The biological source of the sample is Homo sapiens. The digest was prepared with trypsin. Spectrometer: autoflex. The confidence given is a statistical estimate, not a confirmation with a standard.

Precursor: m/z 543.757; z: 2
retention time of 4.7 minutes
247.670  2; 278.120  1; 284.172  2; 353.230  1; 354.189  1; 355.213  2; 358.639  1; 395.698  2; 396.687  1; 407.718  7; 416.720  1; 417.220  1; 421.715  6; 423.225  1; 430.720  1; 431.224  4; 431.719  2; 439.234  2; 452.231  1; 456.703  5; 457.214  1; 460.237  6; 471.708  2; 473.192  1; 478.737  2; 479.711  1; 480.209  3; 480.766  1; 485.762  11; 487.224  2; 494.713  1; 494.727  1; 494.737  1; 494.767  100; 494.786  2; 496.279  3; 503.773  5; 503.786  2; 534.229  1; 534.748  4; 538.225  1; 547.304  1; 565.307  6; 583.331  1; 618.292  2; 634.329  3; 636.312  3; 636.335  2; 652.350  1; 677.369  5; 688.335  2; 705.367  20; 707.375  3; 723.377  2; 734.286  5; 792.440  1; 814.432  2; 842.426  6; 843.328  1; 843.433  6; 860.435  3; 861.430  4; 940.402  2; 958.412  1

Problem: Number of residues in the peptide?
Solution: 9 residues in total.

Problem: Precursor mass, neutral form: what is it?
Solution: A neutral mass of 1085.499 Da follows from (m/z − 1.00728) × 2.

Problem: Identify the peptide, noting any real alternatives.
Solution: PVRPDS[Phospho]AHK
Reliability: firm

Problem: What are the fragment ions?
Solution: {"284.172": "y_2", "353.230": "b_3", "355.213": "y_3", "358.639": "y_6-H2O 2+", "421.715": "b_8-H3PO4 2+", "494.767": "p-H3PO4 2+", "534.748": "p-H2O 2+", "547.304": "b_5-H2O", "565.307": "b_5", "634.329": "b_6-H3PO4", "636.312": "y_6-H3PO4", "705.367": "b_7-H3PO4", "734.286": "y_6", "842.426": "b_8-H3PO4", "843.433": "b_8-H3PO4 13C", "940.402": "b_8"}

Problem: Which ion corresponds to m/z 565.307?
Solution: You are looking at b_5 at m/z 565.307, which corresponds to the first 5 residues (PVRPD), charge 1+.